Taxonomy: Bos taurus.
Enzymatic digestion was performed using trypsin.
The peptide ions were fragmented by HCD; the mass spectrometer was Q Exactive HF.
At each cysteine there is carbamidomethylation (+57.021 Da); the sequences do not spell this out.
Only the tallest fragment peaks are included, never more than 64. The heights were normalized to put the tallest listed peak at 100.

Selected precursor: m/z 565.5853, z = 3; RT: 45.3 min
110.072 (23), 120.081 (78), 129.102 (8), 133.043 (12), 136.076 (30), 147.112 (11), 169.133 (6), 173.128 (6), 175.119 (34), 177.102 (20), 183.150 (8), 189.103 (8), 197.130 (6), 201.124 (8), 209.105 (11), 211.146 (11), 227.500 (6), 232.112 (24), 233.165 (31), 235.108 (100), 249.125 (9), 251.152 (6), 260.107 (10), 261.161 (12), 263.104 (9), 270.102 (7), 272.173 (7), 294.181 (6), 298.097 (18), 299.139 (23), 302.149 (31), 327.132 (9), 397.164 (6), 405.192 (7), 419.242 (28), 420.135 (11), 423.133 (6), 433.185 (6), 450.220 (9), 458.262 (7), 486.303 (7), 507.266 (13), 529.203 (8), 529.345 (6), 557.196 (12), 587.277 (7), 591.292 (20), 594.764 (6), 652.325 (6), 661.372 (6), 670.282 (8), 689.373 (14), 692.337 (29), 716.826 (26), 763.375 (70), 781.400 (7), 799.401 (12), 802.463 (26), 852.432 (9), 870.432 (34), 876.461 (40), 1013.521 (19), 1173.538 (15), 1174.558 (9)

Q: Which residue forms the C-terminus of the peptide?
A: R, arginine.

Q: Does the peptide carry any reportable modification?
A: Yes, it has deamidation on N1.

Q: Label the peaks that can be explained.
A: 175.119 y1, 419.242 y3, 591.292 y5, 692.337 y6, 763.375 y7, 876.461 y8, 1013.521 y9, 507.266 y9^2, 1173.538 y10, 587.277 y10^2, 716.826 y12^2, 263.104 b2, 423.133 b3, 235.108 a2, 232.112 internal-CV-CO, 251.152 internal-HL, 260.107 internal-CV, 270.102 internal-CH-CO, 298.097 internal-CH, 397.164 internal-VCH, 420.135 internal-CVC, 557.196 internal-CVCH, 110.072 imm H, 120.081 imm F, 133.043 imm C(cam)

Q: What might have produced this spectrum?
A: N(deam)FCVCHLATGDMLR, fairly high, 95%

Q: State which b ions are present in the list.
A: b2 and b3.

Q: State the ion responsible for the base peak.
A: m/z 235.108 represents a2, namely the first 2 residues (NF), charge 1+, minus CO.